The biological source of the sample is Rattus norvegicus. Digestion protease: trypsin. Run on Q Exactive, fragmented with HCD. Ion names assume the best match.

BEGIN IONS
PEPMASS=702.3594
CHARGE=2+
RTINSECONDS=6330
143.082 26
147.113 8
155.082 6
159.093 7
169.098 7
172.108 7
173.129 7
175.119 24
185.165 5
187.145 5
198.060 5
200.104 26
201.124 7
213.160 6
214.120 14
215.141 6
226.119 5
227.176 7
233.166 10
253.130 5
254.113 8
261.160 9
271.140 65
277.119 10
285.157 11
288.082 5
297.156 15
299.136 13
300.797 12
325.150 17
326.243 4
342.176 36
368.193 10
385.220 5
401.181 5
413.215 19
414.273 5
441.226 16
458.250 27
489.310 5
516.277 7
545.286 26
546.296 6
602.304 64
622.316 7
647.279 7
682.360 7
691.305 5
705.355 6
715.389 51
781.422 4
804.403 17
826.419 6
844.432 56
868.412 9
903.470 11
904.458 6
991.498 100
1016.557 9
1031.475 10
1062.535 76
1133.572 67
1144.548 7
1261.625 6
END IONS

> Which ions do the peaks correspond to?
b2 143.082
imm. W 159.093
internal-AQ-CO 172.108
y1 175.119
internal-AQ 200.104
b3-H2O 253.130
b3-NH3 254.113
b3 271.140
internal-FQ[Deamidated] 277.119
b4-NH3 325.150
b4 342.176
a5 385.220
b5 413.215
y3-NH3 441.226
y3 458.250
y4 545.286
y5 602.304
y11-H2O 2+ 622.316
y6 715.389
y7-H2O 826.419
y7 844.432
y8 991.498
y9 1062.535
y10 1133.572
y11 1261.625

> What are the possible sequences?
  AAQAAFQ[Deamidated]LGSPWR 99%

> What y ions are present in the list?
y1, y3, y4, y5, y6, y7, y8, y9, y10 and y11.

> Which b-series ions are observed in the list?
b2, b3, b4 and b5.